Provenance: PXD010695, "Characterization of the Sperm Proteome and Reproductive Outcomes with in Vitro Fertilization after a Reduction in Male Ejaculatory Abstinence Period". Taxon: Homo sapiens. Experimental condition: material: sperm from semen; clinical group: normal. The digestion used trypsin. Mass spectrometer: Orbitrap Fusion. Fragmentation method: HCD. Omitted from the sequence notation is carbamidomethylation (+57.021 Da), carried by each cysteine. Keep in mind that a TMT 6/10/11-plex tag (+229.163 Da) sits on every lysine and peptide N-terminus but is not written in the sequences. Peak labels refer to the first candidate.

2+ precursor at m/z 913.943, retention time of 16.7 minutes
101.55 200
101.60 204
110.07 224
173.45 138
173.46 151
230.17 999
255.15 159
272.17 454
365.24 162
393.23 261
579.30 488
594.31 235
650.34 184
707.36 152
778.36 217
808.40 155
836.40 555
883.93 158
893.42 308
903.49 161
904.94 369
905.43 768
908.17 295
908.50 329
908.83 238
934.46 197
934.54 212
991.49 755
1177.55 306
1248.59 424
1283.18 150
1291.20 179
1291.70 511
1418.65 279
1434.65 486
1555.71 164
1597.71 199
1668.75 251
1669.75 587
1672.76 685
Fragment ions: 272.17 [y2], 594.31 [y6], 934.46 [y9], 991.49 [y10], 1177.55 [y12], 1248.59 [y13], 1434.65 [y15], 393.23 [b1], 579.30 [b3], 650.34 [b4], 707.36 [b5], 836.40 [b6], 893.42 [b7], 1418.65 [b13], 1555.71 [b14], 778.36 [b14++], 255.15 [y2-NH3], 365.24 [a1], 808.40 [a6], 904.94 [precursor-H2O++], 905.43 [precursor-NH3++], 110.07 [immonium H], 230.17 [cleaved tag]
Peptide candidates:
1. YGEAGEGPGWGGAHPR	high
Monoisotopic mass: 1825.8699 Da
Bond coverage: 9 of 15
From protein: Valine--tRNA ligase (VARS1, P26640)
Measured neutral mass: 1825.871 Da